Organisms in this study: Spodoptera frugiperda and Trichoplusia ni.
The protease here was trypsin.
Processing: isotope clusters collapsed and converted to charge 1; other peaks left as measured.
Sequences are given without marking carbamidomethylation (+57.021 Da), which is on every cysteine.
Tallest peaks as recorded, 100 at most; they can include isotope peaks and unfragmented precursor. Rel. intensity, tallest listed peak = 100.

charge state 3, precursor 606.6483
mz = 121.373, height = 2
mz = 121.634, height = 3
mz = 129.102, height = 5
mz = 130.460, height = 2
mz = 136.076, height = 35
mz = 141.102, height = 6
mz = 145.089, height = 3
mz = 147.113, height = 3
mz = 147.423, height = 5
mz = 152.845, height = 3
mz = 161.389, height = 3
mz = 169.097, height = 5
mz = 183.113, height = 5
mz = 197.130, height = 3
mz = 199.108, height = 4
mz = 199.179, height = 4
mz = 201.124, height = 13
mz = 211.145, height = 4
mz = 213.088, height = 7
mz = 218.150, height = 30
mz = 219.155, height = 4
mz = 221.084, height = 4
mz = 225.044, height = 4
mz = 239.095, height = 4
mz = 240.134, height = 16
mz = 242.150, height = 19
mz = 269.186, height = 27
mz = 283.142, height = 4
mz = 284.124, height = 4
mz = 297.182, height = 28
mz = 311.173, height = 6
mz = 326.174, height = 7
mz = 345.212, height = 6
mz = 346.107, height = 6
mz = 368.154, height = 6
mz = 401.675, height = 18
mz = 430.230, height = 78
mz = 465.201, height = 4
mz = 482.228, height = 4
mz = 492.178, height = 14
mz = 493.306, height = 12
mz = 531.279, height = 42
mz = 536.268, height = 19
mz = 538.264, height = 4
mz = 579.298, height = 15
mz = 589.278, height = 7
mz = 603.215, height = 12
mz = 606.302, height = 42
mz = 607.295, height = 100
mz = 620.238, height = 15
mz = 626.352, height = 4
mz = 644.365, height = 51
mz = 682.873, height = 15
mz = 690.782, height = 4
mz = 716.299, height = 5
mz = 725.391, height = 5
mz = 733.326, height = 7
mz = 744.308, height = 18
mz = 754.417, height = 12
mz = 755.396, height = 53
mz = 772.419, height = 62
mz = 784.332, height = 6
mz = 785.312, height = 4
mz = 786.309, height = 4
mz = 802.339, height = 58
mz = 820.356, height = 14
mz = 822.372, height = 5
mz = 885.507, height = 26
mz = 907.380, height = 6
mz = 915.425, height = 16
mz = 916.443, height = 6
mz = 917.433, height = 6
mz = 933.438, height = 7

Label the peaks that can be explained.
ion	m/z
y4	430.230
y7	772.419
b7-H2O	802.339
y7-NH3	755.396
y6	644.365
y5	531.279
y2	218.150
y8	885.507
internal QL	242.150
b8-H2O	915.425
b5	620.238
b4	492.178
b7	820.356
y2-NH3	201.124
b5-NH3	603.215
y7-H2O	754.417
b6	733.326
b8	933.438
internal PD	213.088
b3-NH3	346.107
b6-NH3	716.299
y1-H2O	129.102
y2 iso1	219.155
internal PDA	284.124
internal TP	199.108
y6-H2O	626.352
y1	147.113

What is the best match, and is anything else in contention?
QSM[+15.9949]EQLSLIQITPDAK 0.99